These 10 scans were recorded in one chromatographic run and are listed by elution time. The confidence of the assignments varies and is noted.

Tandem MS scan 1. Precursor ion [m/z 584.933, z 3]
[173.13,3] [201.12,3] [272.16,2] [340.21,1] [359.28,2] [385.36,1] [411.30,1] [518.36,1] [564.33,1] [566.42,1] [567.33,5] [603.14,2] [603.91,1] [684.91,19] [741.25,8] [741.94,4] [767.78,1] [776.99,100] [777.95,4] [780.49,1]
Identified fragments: 603.14 is y10^2+ | 684.91 is y11^2+ +Y | 741.25 is y12^2+ +I | 776.99 is y13^2+ +A | 201.12 is b2 +TV | 173.13 is a2
Putative IDs: {"TVAIYSEQDTGQ(deam)M(ox)HR": 0.40, "TVAIYSEQ(deam)DTGQM(ox)HR": 0.40}
The peaks do not settle the modification site.

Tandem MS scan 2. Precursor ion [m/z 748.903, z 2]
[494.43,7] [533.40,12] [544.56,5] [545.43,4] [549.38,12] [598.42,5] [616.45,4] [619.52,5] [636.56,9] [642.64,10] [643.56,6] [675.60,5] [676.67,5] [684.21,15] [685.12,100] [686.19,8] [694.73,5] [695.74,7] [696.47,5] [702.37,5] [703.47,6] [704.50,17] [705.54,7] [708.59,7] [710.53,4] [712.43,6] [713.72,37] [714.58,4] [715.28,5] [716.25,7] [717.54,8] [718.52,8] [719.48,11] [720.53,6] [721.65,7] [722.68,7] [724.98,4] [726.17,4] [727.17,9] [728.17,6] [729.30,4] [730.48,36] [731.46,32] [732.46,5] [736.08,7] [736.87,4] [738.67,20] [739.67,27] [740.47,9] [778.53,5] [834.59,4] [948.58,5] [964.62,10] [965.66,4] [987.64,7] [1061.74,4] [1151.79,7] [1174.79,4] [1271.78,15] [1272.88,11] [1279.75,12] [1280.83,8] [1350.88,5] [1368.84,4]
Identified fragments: 533.40 is y5 | 719.48 is y7 +AD | 834.59 is y8 +N(deam) | 948.58 is y9 +N | 1061.74 is y10 +L | 1174.79 is y11 +L | 1271.78 is y12 +P | 636.56 is y12^2+ | 1368.84 is y13 +P | 685.12 is y13^2+ | 549.38 is b5 | 778.53 is b7 +NN(deam) | 964.62 is b9 +AD | 1279.75 is b12 +SVQ(deam) | 702.37 is y7-17 | 720.53 is y7 isotope | 965.66 is b9 isotope | 1272.88 is y12 isotope | 1280.83 is b12 isotope
Putative IDs: {"KPPLLNN(deam)ADSVQ(deam)AK": 0.95}

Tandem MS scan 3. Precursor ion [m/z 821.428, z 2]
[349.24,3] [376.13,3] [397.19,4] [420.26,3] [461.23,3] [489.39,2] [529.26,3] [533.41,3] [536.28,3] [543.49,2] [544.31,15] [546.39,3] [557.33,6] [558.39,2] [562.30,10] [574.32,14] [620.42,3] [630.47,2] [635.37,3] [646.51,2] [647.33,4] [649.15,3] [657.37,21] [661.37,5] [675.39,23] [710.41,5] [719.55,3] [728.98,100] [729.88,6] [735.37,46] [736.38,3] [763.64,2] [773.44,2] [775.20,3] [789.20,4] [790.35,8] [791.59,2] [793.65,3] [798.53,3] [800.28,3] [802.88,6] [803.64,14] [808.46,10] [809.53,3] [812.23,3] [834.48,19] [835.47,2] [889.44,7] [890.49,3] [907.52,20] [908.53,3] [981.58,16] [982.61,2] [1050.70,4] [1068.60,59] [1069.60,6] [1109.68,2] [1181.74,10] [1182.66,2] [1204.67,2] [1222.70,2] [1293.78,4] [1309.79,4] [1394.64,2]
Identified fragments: 349.24 is y3 +TTK | 420.26 is y4 +A | 533.41 is y5 +I | 620.42 is y6 +S | 735.37 is y7 +N(deam) | 834.48 is y8 +V | 981.58 is y9 +F | 1068.60 is y10 +S | 1181.74 is y11 +I | 1309.79 is y12 +Q | 719.55 is y13^2+ +Q | 461.23 is b4 | 574.32 is b5 +I | 661.37 is b6 +S | 808.46 is b7 +F | 907.52 is b8 +V | 1109.68 is b10 +N(deam)S | 1222.70 is b11 +I | 1293.78 is b12 +A | 1394.64 is b13 +T | 557.33 is b5-17 | 790.35 is b7-18 | 889.44 is b8-18 | 1204.67 is b11-18 | 546.39 is a5 | 558.39 is b5-17 isotope | 736.38 is y7 isotope | 809.53 is b7 isotope | 835.47 is y8 isotope | 908.53 is b8 isotope | 982.61 is y9 isotope | 1069.60 is y10 isotope | 1182.66 is y11 isotope
Putative IDs: {"GFQQISFVN(deam)SIATTK": 0.98}

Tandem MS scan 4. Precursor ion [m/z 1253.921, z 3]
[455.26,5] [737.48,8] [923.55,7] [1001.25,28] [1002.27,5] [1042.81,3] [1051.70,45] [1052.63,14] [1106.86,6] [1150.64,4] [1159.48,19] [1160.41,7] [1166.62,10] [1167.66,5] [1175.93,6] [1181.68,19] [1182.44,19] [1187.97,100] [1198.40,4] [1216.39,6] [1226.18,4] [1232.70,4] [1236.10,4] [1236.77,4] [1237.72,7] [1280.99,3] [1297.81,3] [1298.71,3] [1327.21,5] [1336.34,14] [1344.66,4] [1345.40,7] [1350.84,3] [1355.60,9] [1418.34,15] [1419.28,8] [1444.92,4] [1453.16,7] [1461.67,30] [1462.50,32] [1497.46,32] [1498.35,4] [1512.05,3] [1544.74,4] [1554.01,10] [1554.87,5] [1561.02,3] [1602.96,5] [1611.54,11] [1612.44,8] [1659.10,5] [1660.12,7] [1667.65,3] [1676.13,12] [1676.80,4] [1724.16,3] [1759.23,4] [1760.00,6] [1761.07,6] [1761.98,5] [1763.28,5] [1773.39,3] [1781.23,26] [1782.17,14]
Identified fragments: 737.48 is y7 | 923.55 is y9 +AD | 1166.62 is y12 +N(deam)GA | 1237.72 is y13 +A | 1350.84 is y14 +L | 1001.25 is y20^2+ | 1159.48 is y23^2+ +SQ(deam)T | 1216.39 is y24^2+ +L | 1280.99 is y25^2+ +E | 1344.66 is y26^2+ +Q | 1418.34 is y27^2+ +F | 1461.67 is y28^2+ +S | 1497.46 is y29^2+ +A | 1554.01 is y30^2+ +L | 1611.54 is y31^2+ +D | 1676.13 is y32^2+ +E | 1781.23 is y34^2+ +PL | 1187.97 is y34^3+ | 1760.00 is b16 | 1297.81 is b24^2+ | 1355.60 is b25^2+ +N(deam) | 1150.64 is y23-18^2+ | 1181.68 is y34-18^3+ | 1051.70 is y11 or y21^2+ | 1167.66 is y12 isotope | 1761.07 is b16 isotope
Putative IDs: {"AQPLEDLASFQELSQ(deam)TPGHTEELAN(deam)GAADSFTSAPK": 0.85, "AQPLEDLASFQ(deam)ELSQTPGHTEELAN(deam)GAADSFTSAPK": 0.05}
The peaks do not settle the modification site.

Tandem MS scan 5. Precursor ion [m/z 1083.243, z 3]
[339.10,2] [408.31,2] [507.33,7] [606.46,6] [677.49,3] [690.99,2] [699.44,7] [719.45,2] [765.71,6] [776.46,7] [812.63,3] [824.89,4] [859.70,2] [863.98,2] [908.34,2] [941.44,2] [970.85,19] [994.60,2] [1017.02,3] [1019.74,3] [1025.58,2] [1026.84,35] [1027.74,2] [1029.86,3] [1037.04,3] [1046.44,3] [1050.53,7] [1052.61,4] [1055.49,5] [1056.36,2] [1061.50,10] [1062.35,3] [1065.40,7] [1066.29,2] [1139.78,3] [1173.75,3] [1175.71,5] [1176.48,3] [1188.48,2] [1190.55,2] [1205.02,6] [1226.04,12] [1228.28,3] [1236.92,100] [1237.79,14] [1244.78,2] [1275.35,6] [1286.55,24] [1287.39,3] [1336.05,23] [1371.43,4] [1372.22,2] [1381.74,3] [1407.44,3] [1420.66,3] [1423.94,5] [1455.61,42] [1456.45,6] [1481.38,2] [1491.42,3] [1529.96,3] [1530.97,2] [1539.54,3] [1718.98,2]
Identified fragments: none
Putative IDs: no peptide assigned

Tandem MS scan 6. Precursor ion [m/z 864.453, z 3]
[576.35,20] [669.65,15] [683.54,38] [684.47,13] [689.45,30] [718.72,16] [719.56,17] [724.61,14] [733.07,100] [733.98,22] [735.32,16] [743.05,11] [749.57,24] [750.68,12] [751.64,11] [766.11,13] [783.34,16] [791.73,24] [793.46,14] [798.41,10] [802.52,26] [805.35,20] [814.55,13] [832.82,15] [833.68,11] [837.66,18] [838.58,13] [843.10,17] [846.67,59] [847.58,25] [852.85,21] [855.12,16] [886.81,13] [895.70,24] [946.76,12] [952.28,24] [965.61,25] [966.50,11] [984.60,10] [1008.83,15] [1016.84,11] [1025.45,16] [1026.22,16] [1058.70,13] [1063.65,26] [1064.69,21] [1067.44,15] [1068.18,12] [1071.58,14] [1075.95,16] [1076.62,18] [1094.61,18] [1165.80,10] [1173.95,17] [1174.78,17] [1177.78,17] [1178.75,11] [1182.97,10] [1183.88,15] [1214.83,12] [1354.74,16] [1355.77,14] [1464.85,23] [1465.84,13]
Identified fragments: 576.35 is y5 | 689.45 is y6 +L | 802.52 is y7 +L | 965.61 is y8 +Y | 1094.61 is y9 +Q(deam) | 1165.80 is y10 +A | 946.76 is y16^2+ | 1025.45 is y18^2+ +GT | 1071.58 is b10 | 749.57 is b14^2+ | 895.70 is b16^2+ +Q(deam)Y | 952.28 is b17^2+ +L | 1008.83 is b18^2+ +L | 966.50 is y8 isotope
Putative IDs: {"IITITGTQDQIQNAQ(deam)YLLQ(deam)NSVK": 0.45, "IITITGTQDQIQNAQ(deam)YLLQN(deam)SVK": 0.40}
The peaks do not settle the modification site.

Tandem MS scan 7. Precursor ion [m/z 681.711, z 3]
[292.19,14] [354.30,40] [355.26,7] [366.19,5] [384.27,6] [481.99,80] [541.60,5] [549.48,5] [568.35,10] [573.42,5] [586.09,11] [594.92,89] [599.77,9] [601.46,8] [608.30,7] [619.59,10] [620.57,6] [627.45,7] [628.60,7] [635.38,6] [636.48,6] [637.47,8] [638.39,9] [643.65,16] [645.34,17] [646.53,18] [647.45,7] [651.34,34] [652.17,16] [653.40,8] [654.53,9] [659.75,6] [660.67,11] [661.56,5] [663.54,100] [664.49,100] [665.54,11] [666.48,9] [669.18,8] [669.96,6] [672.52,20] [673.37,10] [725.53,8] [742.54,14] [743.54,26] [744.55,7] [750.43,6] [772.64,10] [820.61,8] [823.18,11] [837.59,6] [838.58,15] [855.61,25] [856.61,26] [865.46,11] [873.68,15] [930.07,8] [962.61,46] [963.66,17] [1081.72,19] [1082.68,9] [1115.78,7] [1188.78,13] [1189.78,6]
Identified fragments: 750.43 is y6 | 865.46 is y7 +D | 962.61 is y8 +P | 481.99 is y8^2+ | 1188.78 is y10 +PQ(deam) | 594.92 is y10^2+ | 772.64 is y13^2+ +NQL | 823.18 is y14^2+ +T | 873.68 is y15^2+ +T | 930.07 is y16^2+ +L | 742.54 is b7 | 855.61 is b8 +L | 1081.72 is b10 +PQ(deam) | 541.60 is b10^2+ | 586.09 is y10-18^2+ | 725.53 is b7-17 | 837.59 is b8-18 | 838.58 is b8-17 | 638.39 is b12-18^2+ | 651.34 is y11^2+ or y5 | 963.66 is y8 isotope | 1082.68 is b10 isotope | 1189.78 is y10 isotope
Putative IDs: {"ALLTTNQLPQ(deam)PDVFPLFK": 0.98}

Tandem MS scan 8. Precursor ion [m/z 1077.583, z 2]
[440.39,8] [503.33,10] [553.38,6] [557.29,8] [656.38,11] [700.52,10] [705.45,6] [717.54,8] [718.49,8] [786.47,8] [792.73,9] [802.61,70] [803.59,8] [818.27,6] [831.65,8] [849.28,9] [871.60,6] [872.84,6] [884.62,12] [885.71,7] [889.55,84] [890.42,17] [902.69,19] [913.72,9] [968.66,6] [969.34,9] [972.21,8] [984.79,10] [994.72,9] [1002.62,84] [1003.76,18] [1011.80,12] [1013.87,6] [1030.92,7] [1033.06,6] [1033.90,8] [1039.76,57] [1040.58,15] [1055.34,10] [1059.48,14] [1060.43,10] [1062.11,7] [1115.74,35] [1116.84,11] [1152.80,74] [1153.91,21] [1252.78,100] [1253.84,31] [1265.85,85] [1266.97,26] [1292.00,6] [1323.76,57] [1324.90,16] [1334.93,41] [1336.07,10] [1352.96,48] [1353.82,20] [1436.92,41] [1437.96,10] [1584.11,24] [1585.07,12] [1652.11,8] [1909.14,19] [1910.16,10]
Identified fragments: 503.33 is y5 | 705.45 is y6 +W(ox) | 802.61 is y7 +P | 889.55 is y8 +S | 1002.62 is y9 +L | 1115.74 is y10 +I | 1252.78 is y11 +H | 1323.76 is y12 +A | 1436.92 is y13 +L | 1584.11 is y14 +F | 792.73 is y14^2+ | 849.28 is y15^2+ +L | 913.72 is y16^2+ +E | 718.49 is b6 | 831.65 is b7 +L | 902.69 is b8 +A | 1039.76 is b9 +H | 1152.80 is b10 +I | 1265.85 is b11 +L | 1352.96 is b12 +S | 1652.11 is b14 +PW(ox) | 1909.14 is b17 +GAE | 871.60 is y8-18 | 968.66 is y17-18^2+ | 440.39 is b4-18 | 553.38 is b5-18 | 700.52 is b6-18 | 884.62 is b8-18 | 1334.93 is b12-18 | 890.42 is y8 isotope | 1003.76 is y9 isotope | 1040.58 is b9 isotope | 1116.84 is y10 isotope | 1153.91 is b10 isotope | 1253.84 is y11 isotope | 1266.97 is b11 isotope | 1324.90 is y12 isotope | 1336.07 is b12-18 isotope | 1353.82 is b12 isotope | 1437.96 is y13 isotope | 1585.07 is y14 isotope | 1910.16 is b17 isotope
Putative IDs: {"SLQELFLAHILSPW(ox)GAEVK": 0.85}

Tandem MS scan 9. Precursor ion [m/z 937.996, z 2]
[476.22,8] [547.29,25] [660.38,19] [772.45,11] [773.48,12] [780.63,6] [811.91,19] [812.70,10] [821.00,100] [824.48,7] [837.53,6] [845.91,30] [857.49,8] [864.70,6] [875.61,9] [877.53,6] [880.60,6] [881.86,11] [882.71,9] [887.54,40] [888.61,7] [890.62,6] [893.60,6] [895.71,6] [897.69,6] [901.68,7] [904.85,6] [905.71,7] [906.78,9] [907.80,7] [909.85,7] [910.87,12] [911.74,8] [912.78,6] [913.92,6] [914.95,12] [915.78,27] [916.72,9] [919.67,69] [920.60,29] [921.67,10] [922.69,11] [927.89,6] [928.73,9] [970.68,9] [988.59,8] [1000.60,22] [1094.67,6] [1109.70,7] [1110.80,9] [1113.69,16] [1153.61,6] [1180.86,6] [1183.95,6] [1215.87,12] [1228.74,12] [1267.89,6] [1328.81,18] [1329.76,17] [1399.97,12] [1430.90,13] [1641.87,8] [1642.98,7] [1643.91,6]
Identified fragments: 476.22 is y4 | 547.29 is y5 +A | 660.38 is y6 +L | 773.48 is y7 +L | 887.54 is y8 +N | 1000.60 is y9 +I | 1113.69 is y10 +L | 1228.74 is y11 +N(deam) | 1329.76 is y12 +T | 1430.90 is y13 +T | 772.45 is y14^2+ +L | 821.00 is y15^2+ +P | 864.70 is y16^2+ +S | 875.61 is b8 | 988.59 is b9 +I | 1328.81 is b12 +NLL | 1399.97 is b13 +A | 1643.91 is b15 +EN(deam) | 857.49 is b8-18 | 970.68 is b9-18 | 888.61 is y8 isotope
Putative IDs: {"FSPLTTN(deam)LINLLAEN(deam)GR": 0.99}

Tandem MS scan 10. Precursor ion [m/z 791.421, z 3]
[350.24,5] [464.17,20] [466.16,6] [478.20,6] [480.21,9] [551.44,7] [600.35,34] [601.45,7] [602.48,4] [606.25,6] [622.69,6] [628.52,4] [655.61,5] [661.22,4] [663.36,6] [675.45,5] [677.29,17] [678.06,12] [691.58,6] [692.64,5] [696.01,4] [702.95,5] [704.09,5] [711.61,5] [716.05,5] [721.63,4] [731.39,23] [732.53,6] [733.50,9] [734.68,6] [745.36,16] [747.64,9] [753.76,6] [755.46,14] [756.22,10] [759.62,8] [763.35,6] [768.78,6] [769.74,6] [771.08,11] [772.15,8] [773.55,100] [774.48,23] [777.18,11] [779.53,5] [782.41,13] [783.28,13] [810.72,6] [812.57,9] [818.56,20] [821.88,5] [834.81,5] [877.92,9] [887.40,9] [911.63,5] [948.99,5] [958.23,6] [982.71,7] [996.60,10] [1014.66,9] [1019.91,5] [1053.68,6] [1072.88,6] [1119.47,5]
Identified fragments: 600.35 is y6 | 731.39 is y7 +M | 818.56 is y8 +S | 696.01 is y14^2+ | 958.23 is y20^2+ | 628.52 is b7 | 911.63 is b10 +GLL | 982.71 is b11 +A | 1053.68 is b12 +A | 887.40 is b19^2+ | 1014.66 is b22^2+ +PAS | 812.57 is b18-18^2+ | 877.92 is b19-18^2+ | 601.45 is y6 isotope | 732.53 is y7 isotope
Putative IDs: {"DLSAAGIGLLAAATQ(deam)SLSMPASLGR": 0.80}

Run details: Biological source: Homo sapiens. Enzyme used for proteolysis: trypsin. Fragment masses are of low resolution, good to about 0.5 m/z.